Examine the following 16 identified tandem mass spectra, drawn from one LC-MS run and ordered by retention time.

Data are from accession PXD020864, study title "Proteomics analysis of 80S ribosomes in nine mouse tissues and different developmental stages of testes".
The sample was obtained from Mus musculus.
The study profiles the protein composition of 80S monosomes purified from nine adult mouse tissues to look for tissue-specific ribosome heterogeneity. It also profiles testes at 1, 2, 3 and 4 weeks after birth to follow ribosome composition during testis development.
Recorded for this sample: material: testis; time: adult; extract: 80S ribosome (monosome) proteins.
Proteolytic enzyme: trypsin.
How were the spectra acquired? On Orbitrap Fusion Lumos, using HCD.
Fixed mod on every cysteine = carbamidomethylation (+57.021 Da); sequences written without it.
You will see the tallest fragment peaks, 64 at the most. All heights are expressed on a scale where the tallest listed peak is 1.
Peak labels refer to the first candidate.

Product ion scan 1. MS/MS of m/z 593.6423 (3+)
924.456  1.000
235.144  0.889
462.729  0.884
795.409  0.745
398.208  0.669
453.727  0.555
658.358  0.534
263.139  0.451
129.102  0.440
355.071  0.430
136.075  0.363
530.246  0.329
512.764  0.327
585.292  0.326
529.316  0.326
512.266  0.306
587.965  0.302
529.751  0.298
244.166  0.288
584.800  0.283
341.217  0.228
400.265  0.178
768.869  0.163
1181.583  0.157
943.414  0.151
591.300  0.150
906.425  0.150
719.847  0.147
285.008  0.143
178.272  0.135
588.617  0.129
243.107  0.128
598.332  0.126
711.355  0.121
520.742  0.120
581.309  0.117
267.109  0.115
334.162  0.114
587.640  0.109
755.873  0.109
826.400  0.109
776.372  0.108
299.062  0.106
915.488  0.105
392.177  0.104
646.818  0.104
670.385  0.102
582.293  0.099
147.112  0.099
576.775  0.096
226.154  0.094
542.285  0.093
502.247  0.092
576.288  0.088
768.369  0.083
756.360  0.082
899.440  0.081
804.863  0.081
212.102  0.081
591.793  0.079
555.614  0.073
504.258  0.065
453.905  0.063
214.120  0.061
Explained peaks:
m/z 147.11: y1
m/z 244.17: y2
m/z 341.22: y3
m/z 542.29: y5
m/z 670.39: y6
m/z 899.44: y8
m/z 1181.58: y11
m/z 591.30: y11(2+)
m/z 776.37: y14(2+)
m/z 598.33: b5
m/z 719.85: b13(2+)
m/z 768.37: b14(2+)
m/z 129.10: y1-18
m/z 226.15: y2-18
m/z 263.14: y5-17(2+)
m/z 582.29: y11-18(2+)
m/z 646.82: y12-17(2+)
m/z 581.31: b5-17
m/z 711.36: b13-17(2+)
m/z 587.64: parent-18(3+)
m/z 587.97: parent-17(3+)
Match: KVNQQPNANDKNSPPK
Probability correct: 0.90
Mods: none
Error: -1.1 ppm
Bonds covered: 8 of 15
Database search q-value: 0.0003
Protein: Ubiquitin carboxyl-terminal hydrolase 14 (Usp14, Q9JMA1)
Protein's organism: Mus musculus

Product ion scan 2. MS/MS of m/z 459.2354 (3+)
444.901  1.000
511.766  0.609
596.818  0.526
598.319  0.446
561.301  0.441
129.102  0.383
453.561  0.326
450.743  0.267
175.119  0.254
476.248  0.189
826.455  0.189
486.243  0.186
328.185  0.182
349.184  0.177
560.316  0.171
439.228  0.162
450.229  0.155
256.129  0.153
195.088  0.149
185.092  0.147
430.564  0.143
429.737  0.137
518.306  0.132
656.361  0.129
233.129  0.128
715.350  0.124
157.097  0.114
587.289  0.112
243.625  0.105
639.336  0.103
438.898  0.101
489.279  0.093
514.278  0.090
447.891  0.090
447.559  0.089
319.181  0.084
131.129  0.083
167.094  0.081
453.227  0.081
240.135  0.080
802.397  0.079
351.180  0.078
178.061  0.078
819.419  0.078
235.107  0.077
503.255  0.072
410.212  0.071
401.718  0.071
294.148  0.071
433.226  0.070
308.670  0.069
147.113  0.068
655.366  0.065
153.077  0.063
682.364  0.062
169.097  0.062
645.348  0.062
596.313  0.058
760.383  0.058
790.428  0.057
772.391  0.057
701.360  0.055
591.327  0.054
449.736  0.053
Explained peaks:
m/z 175.12: y1
m/z 560.32: y5
m/z 819.42: y8
m/z 410.21: y8(2+)
m/z 596.31: y11(2+)
m/z 185.09: b2
m/z 715.35: b7
m/z 802.40: y8-17
m/z 157.10: a2
m/z 453.23: parent-18(3+)
m/z 453.56: parent-17(3+)
Match: SPESRSATQGLSR
Probability correct: 0.90
Mods: none
Error: -0.6 ppm
Bonds covered: 5 of 12
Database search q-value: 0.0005
Protein: Predicted gene, 61616 (Gm61616, A0ABA7IXC9)
Protein's organism: Mus musculus

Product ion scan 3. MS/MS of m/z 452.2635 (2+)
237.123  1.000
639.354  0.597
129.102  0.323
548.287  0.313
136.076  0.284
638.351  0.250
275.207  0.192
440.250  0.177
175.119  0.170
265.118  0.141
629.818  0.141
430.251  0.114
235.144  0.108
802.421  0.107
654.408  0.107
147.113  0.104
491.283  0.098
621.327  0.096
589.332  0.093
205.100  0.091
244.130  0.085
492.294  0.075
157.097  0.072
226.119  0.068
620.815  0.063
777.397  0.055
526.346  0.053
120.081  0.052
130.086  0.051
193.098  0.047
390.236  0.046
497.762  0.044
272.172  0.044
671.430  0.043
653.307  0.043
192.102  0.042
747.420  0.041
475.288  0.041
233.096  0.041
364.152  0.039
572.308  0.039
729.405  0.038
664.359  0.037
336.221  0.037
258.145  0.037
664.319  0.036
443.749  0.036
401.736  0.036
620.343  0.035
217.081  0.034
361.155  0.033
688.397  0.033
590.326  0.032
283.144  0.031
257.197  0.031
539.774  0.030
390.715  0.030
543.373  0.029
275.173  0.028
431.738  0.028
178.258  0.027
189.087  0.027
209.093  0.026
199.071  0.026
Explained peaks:
m/z 175.12: y1
m/z 543.37: y4
m/z 671.43: y5
m/z 336.22: y5(2+)
m/z 401.74: y6(2+)
m/z 233.10: b2
m/z 361.16: b3
m/z 729.41: b6
m/z 526.35: y4-17
m/z 654.41: y5-17
m/z 205.10: a2
m/z 443.75: parent-17(2+)
Match: TMQVIRR
Probability correct: 0.90
Mods: none
Error: +0.5 ppm
Bonds covered: 4 of 6
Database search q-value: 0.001
Protein: Pyruvate dehydrogenase E1 component subunit alpha, testis-specific form, mitochondrial (Pdha2, P35487)
Protein's organism: Mus musculus

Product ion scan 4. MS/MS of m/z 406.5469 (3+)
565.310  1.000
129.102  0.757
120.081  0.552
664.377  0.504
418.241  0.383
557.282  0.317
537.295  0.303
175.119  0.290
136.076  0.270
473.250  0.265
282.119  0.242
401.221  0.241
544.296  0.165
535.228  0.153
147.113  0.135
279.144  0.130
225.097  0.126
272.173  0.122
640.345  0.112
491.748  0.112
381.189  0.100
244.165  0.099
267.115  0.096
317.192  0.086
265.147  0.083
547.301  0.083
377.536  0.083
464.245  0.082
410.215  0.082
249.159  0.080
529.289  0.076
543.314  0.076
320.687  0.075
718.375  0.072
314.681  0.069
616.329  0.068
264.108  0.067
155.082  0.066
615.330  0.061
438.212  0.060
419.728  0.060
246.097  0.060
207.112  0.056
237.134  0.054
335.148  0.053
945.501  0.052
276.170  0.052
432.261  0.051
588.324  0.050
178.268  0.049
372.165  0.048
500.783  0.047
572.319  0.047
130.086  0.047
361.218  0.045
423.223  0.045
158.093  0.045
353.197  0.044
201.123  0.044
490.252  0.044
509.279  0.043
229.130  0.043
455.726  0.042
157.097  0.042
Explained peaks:
m/z 175.12: y1
m/z 361.22: y3
m/z 490.25: y4
m/z 718.38: y6
m/z 377.54: y9(3+)
m/z 225.10: b2
m/z 372.17: b3
m/z 158.09: y1-17
m/z 557.28: y9-17(2+)
m/z 120.08: immonium F
Match: SHFKVEEVSR
Probability correct: 0.99
Mods: none
Error: -1.0 ppm
Bonds covered: 7 of 9
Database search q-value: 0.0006
Protein: Ankyrin repeat domain 48 (Ankrd48, D3Z4K0)
Protein's organism: Mus musculus

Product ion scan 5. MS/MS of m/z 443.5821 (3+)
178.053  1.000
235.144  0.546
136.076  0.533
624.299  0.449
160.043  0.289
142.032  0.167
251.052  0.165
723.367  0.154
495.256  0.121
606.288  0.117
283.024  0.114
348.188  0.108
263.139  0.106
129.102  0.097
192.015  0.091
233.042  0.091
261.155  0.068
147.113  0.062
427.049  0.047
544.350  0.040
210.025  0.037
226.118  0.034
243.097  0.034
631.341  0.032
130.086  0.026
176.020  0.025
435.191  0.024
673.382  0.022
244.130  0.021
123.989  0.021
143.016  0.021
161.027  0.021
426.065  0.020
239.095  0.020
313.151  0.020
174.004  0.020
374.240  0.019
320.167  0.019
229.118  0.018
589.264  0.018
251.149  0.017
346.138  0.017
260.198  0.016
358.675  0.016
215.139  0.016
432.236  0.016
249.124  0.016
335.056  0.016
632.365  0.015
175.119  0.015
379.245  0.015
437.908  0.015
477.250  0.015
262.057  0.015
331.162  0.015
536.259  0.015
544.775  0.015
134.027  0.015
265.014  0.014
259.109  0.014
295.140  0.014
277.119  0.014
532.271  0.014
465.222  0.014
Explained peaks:
m/z 147.11: y1
m/z 260.20: y2
m/z 374.24: y3
m/z 544.35: y5
m/z 673.38: y6
m/z 379.25: b3
m/z 129.10: y1-18
m/z 130.09: y1-17
m/z 320.17: b5-17(2+)
m/z 437.91: parent-17(3+)
m/z 136.08: immonium Y
Match: KLHYNEGLNIK
Probability correct: 0.90
Mods: none
Error: -0.3 ppm
Bonds covered: 6 of 10
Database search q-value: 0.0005

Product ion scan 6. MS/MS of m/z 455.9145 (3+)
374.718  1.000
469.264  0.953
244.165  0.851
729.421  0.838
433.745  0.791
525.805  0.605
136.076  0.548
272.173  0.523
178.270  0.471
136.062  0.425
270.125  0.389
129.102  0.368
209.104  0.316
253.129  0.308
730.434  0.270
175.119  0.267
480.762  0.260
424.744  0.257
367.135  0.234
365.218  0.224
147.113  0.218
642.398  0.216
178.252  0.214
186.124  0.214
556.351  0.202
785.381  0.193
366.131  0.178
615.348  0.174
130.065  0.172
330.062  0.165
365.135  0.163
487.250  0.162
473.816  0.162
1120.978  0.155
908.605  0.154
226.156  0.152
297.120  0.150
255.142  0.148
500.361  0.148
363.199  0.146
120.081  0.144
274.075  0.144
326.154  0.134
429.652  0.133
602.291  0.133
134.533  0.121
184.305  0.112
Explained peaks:
m/z 175.12: y1
m/z 272.17: y2
m/z 642.40: y5
m/z 729.42: y6
m/z 365.22: y6(2+)
m/z 433.75: y7(2+)
m/z 469.26: y8(2+)
m/z 525.81: y9(2+)
m/z 255.14: y2-17
m/z 424.74: y7-18(2+)
Match: EWIAHSEKLPR
Probability correct: 0.99
Mods: none
Error: +1.2 ppm
Bonds covered: 7 of 10
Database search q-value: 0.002
Protein: Sperm acrosome-associated protein 9 (Spaca9, Q7TPM5)
Protein's organism: Mus musculus

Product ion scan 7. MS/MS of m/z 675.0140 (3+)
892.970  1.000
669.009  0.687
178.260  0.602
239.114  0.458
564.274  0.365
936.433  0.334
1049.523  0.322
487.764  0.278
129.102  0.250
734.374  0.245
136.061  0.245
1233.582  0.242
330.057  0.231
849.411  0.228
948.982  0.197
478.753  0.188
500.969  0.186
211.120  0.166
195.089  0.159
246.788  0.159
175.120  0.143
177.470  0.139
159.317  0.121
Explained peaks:
m/z 175.12: y1
m/z 564.27: y5
m/z 734.37: y7
m/z 849.41: y8
m/z 936.43: y9
m/z 1049.52: y10
m/z 892.97: y17(2+)
m/z 239.11: b2
m/z 487.76: b9(2+)
m/z 478.75: b9-18(2+)
m/z 211.12: a2
m/z 669.01: parent-18(3+)
Match: HTPRPAQSVLSDGISQSSR
Probability correct: 0.90
Mods: none
Error: -2.0 ppm
Bonds covered: 7 of 18
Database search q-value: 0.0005
Protein: Dynein axonemal heavy chain 8 (Dnah8, Q91XQ0)
Protein's organism: Mus musculus

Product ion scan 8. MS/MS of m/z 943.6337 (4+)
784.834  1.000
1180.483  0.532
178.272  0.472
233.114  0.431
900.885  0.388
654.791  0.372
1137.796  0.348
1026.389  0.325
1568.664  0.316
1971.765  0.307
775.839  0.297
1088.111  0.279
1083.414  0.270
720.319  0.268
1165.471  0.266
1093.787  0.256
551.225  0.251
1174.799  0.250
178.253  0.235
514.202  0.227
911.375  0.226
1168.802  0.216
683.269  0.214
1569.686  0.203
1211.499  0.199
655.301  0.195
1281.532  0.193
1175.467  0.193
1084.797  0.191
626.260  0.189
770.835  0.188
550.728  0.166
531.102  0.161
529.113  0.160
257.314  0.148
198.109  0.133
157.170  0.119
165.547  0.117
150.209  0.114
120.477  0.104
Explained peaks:
m/z 233.11: y2
m/z 900.89: y17(2+)
m/z 1165.47: y22(2+)
m/z 626.26: b6
m/z 683.27: b7
m/z 911.38: b9
m/z 1026.39: b10
m/z 1083.41: b11
m/z 1971.77: b20
m/z 1093.79: b33(3+)
m/z 1180.48: b35(3+)
Match: TGSEHNGPMDGQSGSETSPDPPKGSSQHTDSGEMEVD
Probability correct: 0.90
Mods: none
Error: -3.3 ppm
Bonds covered: 9 of 36
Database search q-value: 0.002
Protein: Heat shock 70 kDa protein 4L (Hspa4l, P48722)
Protein's organism: Mus musculus

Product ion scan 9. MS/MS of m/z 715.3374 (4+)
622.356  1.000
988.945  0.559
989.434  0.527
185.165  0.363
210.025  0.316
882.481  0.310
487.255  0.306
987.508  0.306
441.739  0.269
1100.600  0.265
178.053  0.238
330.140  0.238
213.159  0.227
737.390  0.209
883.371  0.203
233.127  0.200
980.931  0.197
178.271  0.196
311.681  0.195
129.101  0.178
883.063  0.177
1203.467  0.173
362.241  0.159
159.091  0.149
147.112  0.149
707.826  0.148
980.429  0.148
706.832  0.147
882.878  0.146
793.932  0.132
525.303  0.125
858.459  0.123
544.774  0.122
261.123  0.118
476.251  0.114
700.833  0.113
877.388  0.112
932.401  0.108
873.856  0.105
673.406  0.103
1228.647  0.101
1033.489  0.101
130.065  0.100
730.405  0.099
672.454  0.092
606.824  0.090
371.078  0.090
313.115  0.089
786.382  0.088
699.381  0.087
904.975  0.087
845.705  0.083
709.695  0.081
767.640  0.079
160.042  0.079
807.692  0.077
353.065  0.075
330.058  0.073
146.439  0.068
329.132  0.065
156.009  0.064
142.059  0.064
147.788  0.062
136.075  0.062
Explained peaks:
m/z 147.11: y1
m/z 362.24: y3
m/z 525.30: y4
m/z 622.36: y5
m/z 311.68: y5(2+)
m/z 882.48: y7
m/z 441.74: y7(2+)
m/z 213.16: b2
m/z 700.83: b12(2+)
m/z 988.95: b17(2+)
m/z 129.10: y1-18
m/z 980.43: b17-17(2+)
m/z 185.17: a2
m/z 476.25: internal PYSK
m/z 136.08: immonium Y
m/z 159.09: immonium W
m/z 980.93: b17-17(2+)+i
Match: IVLNGHEEQNHESTWSDPYPYSKK
Probability correct: 0.90
Mods: none
Error: -3.6 ppm
Bonds covered: 7 of 23
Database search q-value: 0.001
Protein: 3 beta-hydroxysteroid dehydrogenase/Delta 5-->4-isomerase type 1 (Hsd3b1, P24815)
Protein's organism: Mus musculus
Likely interfering peptide: NSQLEQENNLLK, charge 2, m/z 715.37; its peaks: b3 330.14, y6 730.41, y8 987.51, y9 1100.60, y10 1228.65

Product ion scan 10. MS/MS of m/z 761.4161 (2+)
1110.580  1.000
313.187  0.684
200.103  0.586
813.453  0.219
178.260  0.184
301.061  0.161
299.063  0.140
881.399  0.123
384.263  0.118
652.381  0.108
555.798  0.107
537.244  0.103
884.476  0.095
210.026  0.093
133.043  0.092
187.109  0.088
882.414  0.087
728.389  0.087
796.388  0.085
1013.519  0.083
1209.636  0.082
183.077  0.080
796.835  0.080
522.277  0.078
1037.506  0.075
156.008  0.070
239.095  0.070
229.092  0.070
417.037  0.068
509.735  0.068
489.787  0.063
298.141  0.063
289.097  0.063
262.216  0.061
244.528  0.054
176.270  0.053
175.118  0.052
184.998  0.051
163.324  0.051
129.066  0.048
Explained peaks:
m/z 813.45: y9
m/z 884.48: y10
m/z 1013.52: y11
m/z 1110.58: y12
m/z 555.80: y12(2+)
m/z 1209.64: y13
m/z 200.10: b2
m/z 313.19: b3
m/z 183.08: b2-17
m/z 298.14: internal PEA
Match: AQLVPEAPGGVTSPAK
Probability correct: 0.90
Mods: none
Error: -1.5 ppm
Bonds covered: 6 of 15
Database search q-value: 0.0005
Protein: Testis-specific serine kinase substrate (Tsks, O54887)
Protein's organism: Mus musculus

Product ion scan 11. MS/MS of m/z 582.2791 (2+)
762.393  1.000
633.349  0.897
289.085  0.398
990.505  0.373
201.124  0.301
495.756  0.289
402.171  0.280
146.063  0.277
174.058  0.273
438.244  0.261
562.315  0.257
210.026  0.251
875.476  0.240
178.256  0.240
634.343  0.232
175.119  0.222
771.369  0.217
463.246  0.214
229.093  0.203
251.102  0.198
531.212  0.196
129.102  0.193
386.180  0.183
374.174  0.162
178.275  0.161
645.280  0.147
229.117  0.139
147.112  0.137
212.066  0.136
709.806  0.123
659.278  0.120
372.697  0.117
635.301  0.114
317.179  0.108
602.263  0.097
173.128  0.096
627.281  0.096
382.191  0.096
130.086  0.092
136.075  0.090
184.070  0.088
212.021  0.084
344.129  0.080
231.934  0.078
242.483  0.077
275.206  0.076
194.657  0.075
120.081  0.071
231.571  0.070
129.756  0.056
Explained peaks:
m/z 175.12: y1
m/z 463.25: y3
m/z 562.32: y4
m/z 633.35: y5
m/z 317.18: y5(2+)
m/z 762.39: y6
m/z 875.48: y7
m/z 438.24: y7(2+)
m/z 990.51: y8
m/z 495.76: y8(2+)
m/z 174.06: b1
m/z 289.09: b2
m/z 402.17: b3
m/z 531.21: b4
m/z 372.70: y6-18(2+)
m/z 146.06: a1
m/z 374.17: a3
m/z 201.12: internal DL-28
m/z 229.12: internal DL
Match: [Acetyl]-MDLEAVCKR
Probability correct: 0.99
Mods: acetylation on the N-terminus
Error: -3.3 ppm
Bonds covered: 7 of 8
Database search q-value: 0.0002
Protein: Phosphoacetylglucosamine mutase (Pgm3, Q9CYR6)
Protein's organism: Mus musculus

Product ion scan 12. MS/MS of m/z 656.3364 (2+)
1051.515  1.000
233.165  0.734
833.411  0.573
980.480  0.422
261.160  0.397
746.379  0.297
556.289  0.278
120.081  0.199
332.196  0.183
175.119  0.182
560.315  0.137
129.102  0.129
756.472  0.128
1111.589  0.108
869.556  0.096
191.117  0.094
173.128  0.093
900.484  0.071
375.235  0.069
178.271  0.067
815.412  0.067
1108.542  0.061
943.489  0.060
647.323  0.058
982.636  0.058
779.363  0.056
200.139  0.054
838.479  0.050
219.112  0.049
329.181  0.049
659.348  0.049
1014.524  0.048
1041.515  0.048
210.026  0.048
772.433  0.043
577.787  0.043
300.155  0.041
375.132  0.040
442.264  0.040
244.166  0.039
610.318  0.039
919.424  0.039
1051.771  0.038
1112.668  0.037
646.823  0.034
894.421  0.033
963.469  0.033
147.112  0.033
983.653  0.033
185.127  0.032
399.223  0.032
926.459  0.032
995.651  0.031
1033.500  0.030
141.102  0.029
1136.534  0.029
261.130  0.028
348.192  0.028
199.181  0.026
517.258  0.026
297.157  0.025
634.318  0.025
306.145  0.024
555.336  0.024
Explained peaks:
m/z 175.12: y1
m/z 375.24: y3
m/z 560.32: y5
m/z 746.38: y7
m/z 833.41: y8
m/z 980.48: y9
m/z 1051.52: y10
m/z 261.16: b2
m/z 332.20: b3
m/z 1033.50: y10-18
m/z 517.26: y10-18(2+)
m/z 919.42: b9-18
m/z 233.17: a2
m/z 191.12: internal AF-28
m/z 219.11: internal AF
m/z 306.15: internal AFS
m/z 329.18: internal QSL
m/z 120.08: immonium F
Match: FIAFSGEGQSLR
Probability correct: 0.99
Mods: none
Error: -2.8 ppm
Bonds covered: 7 of 11
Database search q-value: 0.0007
Protein: Ubiquitin recognition factor in ER-associated degradation protein 1 (Ufd1, P70362)
Protein's organism: Mus musculus
Likely interfering peptide: LADIQIEQLNR, charge 2, m/z 656.86; its peaks: b2 185.13, b3 300.16, y5 659.35, y6 772.43, y7 900.48

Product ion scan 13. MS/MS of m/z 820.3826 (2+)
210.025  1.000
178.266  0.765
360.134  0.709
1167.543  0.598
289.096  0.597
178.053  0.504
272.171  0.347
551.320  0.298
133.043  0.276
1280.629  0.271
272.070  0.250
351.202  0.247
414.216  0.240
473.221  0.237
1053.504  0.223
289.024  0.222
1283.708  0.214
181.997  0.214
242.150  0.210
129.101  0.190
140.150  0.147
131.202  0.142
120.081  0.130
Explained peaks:
m/z 351.20: y3
m/z 551.32: y5
m/z 1053.50: y9
m/z 1167.54: y10
m/z 1280.63: y11
m/z 289.10: b2
m/z 360.13: b3
m/z 473.22: b4
m/z 129.10: y1-18
m/z 272.07: b2-17
m/z 133.04: a1
m/z 120.08: immonium F
Match: CQALNDQCVSLFGK
Probability correct: 0.90
Mods: only the fixed ones
Error: +0.8 ppm
Bonds covered: 6 of 13
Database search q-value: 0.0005
Protein: Disintegrin and metalloproteinase domain-containing protein 18 (Adam18, Q9R157)
Protein's organism: Mus musculus

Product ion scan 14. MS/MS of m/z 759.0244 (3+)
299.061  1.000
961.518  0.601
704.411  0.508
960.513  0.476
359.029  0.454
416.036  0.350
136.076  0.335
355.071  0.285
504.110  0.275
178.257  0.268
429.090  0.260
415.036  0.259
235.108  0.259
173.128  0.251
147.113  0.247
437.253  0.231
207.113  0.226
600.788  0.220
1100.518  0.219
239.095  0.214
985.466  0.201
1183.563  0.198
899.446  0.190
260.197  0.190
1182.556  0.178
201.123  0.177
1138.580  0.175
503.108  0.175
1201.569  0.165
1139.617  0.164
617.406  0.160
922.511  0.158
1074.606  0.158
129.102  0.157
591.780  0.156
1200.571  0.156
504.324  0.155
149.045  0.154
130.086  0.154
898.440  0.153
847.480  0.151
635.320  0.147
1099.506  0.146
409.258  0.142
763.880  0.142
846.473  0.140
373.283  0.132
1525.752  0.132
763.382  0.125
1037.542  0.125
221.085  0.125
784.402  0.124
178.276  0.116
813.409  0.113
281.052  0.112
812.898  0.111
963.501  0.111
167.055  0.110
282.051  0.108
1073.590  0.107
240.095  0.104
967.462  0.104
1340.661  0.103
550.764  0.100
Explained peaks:
m/z 147.11: y1
m/z 704.41: y6
m/z 922.51: y8
m/z 1037.54: y9
m/z 1138.58: y10
m/z 1340.66: y12
m/z 1525.75: y14
m/z 763.38: y14(2+)
m/z 812.90: y15(2+)
m/z 985.47: y18(2+)
m/z 235.11: b2
m/z 129.10: y1-18
m/z 130.09: y1-17
m/z 207.11: a2
m/z 136.08: immonium Y
m/z 763.88: y14(2+)+i
Match: YAACNAVGQMATDFAPGFQKK
Probability correct: 0.99
Mods: only the fixed ones
Error: -2.1 ppm
Bonds covered: 10 of 20
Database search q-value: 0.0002
Protein: Importin-5 (Ipo5, Q8BKC5)
Protein's organism: Mus musculus

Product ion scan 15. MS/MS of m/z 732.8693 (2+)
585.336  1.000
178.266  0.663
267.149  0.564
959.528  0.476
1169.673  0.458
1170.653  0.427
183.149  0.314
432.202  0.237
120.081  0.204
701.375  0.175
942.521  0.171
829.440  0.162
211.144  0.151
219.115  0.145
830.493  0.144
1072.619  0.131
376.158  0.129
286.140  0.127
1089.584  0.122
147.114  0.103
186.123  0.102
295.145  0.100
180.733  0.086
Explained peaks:
m/z 432.20: y3
m/z 701.38: y6
m/z 829.44: y7
m/z 942.52: y8
m/z 1089.58: y9
m/z 376.16: b3
m/z 219.12: a2
m/z 120.08: immonium F
Match: M[Oxidation]VEFLQGIVPCR
Probability correct: 0.90
Mods: oxidation on M1
Error: -1.7 ppm
Bonds covered: 5 of 11
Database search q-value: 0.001
Protein: 60S ribosomal export protein NMD3 (Nmd3, Q99L48)
Protein's organism: Mus musculus

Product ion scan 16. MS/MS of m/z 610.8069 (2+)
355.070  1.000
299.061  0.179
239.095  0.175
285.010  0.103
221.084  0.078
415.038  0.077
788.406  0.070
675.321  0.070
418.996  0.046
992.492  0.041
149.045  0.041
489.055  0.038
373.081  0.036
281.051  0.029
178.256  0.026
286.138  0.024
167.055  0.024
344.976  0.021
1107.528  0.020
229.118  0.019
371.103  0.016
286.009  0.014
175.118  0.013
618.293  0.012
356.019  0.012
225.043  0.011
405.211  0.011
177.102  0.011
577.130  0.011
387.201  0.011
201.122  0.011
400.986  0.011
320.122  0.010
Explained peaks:
m/z 175.12: y1
m/z 618.29: y4
m/z 675.32: y5
m/z 788.41: y6
m/z 992.49: y8
m/z 1107.53: y9
m/z 229.12: b2
m/z 286.14: b3
m/z 201.12: a2
Match: LDGFLGQWER
Probability correct: 0.90
Mods: none
Error: +0.6 ppm
Bonds covered: 7 of 9
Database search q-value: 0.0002
Protein: Testis-specific serine kinase substrate (Tsks, O54887)
Protein's organism: Mus musculus